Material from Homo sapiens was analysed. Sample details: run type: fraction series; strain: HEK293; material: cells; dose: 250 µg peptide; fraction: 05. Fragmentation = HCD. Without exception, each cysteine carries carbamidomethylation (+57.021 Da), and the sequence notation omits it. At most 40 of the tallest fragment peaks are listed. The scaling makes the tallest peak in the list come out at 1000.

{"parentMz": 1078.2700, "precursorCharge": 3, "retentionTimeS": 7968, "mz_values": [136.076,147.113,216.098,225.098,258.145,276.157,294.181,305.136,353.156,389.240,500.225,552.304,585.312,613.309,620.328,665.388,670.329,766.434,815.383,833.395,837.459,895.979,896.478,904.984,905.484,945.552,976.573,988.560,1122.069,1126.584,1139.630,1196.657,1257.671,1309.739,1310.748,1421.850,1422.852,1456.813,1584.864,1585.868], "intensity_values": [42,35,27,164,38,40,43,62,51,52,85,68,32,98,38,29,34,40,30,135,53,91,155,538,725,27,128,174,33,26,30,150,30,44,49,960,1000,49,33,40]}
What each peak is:
y(1): 147.11
y(2): 276.16
y(3): 389.24
y(4): 552.30
y(5): 665.39
y(6): 766.43
y(8): 976.57
y(9): 1139.63
y(10): 1196.66
y(11): 1309.74
y(12): 1456.81
y(13): 1584.86
y(15)++: 904.98
y(2)-H2O: 258.15
y(15)-H2O++: 895.98
y(15)-NH3++: 896.48
int(HSQ): 353.16
int(HSQF): 500.23
immonium Y: 136.08
y(15)++ M+1: 905.48
y(11) M+1: 1310.75
y(13) M+1: 1585.87
Putative peptide: (carb)-EERRVKEVVKKHSQFIGYPITLYLEK (firm)
Mods: carbamylation on the N-terminus; Mass error: +3.5 ppm; Share of listed intensity explained: 46%; Measured neutral mass: 3231.788 Da; Residues the ladder does not order: E1-K11, H12-S13, P19-I20